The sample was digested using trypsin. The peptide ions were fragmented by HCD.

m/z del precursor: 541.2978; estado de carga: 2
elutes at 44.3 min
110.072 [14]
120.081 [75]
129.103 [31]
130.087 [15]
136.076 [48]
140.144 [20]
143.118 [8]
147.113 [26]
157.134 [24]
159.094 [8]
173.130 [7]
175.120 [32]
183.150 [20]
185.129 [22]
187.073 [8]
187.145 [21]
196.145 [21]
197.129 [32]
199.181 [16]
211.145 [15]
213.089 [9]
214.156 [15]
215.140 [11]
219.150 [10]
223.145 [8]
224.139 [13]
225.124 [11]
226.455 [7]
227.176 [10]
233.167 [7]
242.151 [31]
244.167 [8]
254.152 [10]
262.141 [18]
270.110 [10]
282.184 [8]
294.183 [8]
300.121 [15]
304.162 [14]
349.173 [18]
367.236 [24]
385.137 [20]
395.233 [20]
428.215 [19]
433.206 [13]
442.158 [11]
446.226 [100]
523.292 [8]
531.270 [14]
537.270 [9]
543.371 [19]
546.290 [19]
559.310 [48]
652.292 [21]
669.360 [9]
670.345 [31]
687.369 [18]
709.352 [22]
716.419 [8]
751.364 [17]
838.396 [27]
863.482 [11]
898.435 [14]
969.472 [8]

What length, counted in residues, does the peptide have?
Number of residues: 10.

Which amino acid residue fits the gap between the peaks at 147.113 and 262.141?
Gap: 115.028 | Match: aspartate (D) | Residue mass: 115.027

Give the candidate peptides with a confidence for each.
[Gln->pyro-Glu]-QGLLQLPSDK
Reliability: very high

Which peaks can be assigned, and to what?
- y4, 446.226
- y5, 559.310
- y1-H2O, 129.103
- y6-NH3, 670.345
- y1, 147.113
- a4, 367.236
- b4, 395.233
- y4-H2O, 428.215
- y3, 349.173
- y2, 262.141
- y6, 687.369
- y1-NH3, 130.087
- internal-PSD, 300.121
- a3, 254.152
- y6-H2O, 669.360
- b5, 523.292
Probable co-eluting peptide: LAFVDNEFK/2 at m/z 541.78, with b2 185.129, y2 294.183, y4 537.270, b5 546.290, y5 652.292, y6 751.364, y7 898.435, y8 969.472